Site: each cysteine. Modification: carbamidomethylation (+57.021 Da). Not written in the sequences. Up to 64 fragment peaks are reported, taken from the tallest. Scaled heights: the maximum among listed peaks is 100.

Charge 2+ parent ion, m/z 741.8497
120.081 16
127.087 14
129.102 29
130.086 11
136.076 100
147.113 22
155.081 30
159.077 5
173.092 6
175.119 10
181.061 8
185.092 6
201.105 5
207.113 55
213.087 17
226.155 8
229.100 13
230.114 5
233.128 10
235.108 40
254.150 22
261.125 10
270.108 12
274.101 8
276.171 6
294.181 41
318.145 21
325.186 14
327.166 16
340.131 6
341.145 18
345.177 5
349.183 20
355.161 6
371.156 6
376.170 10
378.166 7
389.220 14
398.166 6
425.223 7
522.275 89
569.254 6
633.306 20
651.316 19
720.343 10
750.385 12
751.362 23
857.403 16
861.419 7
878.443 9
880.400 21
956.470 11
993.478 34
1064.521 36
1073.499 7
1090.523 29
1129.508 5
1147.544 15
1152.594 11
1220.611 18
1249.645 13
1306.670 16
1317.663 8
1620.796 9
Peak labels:
136.076 → imm(Y)
522.275 → y4
207.113 → a2
294.181 → y2
235.108 → b2
993.478 → y8
155.081 → GP internal
1090.523 → y9
129.102 → y1-H2O
147.113 → y1
318.145 → b3-H2O
633.306 → y5-H2O
651.316 → y5
341.145 → PDQ internal
213.087 → PD internal
327.166 → ATGP internal
120.081 → imm(F)
1147.544 → y10
127.087 → GP-CO internal
229.100 → PM internal
750.385 → y6
270.108 → GPD internal
130.086 → y1-NH3
376.170 → PMF internal
878.443 → y7
1073.499 → y9-NH3
425.223 → y3
861.419 → y7-NH3
185.092 → PD-CO internal
569.254 → PDQVE internal
371.156 → TGPD internal
173.092 → AT internal
276.171 → y2-H2O
398.166 → GPDQ internal
230.114 → ATG internal
159.077 → TG internal
201.105 → PM-CO internal
Interpretation: YATGPDQVEPMFK [confident, 99%]
Modified residues: none | Molecular formula: C67H99N15O21S | Matched intensity: 69% | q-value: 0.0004 | Residues whose order the peaks leave open: Y1-A2

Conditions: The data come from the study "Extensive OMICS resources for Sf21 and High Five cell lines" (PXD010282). The study covers Spodoptera frugiperda and Trichoplusia ni. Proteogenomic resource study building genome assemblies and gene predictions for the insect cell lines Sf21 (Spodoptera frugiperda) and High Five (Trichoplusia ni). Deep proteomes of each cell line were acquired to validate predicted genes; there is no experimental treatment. Digested with trypsin. Processing: isotope clusters collapsed and converted to charge 1; other peaks left as measured.